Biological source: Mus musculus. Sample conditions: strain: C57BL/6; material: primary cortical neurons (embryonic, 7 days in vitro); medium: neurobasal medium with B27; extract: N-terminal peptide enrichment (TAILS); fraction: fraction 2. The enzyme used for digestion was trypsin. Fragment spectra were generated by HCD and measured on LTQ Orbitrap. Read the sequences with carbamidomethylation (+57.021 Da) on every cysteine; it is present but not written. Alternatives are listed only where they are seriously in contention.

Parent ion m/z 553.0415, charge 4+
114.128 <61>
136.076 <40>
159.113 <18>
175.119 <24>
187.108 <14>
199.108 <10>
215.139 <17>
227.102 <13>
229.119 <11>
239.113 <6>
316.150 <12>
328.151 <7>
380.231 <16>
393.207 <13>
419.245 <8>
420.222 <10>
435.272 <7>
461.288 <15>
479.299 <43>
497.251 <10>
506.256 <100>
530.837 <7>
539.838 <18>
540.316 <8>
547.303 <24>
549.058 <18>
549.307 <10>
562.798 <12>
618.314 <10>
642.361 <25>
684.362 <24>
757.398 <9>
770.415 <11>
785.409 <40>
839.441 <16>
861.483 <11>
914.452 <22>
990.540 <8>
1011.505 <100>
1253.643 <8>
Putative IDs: {"[Dimethyl]-LHTVYQSVELPETHQMLR": "90%"}
Elemental formula: C98H157N27O29S; Precursor error: +0.3 ppm; Matched intensity: 86%; Cleavages seen: 13 of 17; Taxon: Mus musculus; Precursor neutral mass: 2208.137 Da; Order taken from the database: L1-T3, S7-V8, M16-L17
Ions assigned: a1 at 114.128; imm Y at 136.076; internal SV-CO at 159.113; y1 at 175.119; internal SV at 187.108; internal PE-CO at 199.108; internal PE at 227.102; internal VE at 229.119; internal HT at 239.113; internal SVE at 316.150; internal PET at 328.151; b3 at 380.231; y6^2 at 393.207; y3 at 419.245; b7-H2O^2 at 420.222; b4-H2O at 461.288; b4 at 479.299; y8-H2O^2 at 497.251; y8^2 at 506.256; y4 at 547.303; y9^2 at 562.798; y10-H2O^2 at 618.314; b5 at 642.361; y5 at 684.362; b6 at 770.415; y6 at 785.409; b7-H2O at 839.441; y7 at 914.452; y8 at 1011.505; y10 at 1253.643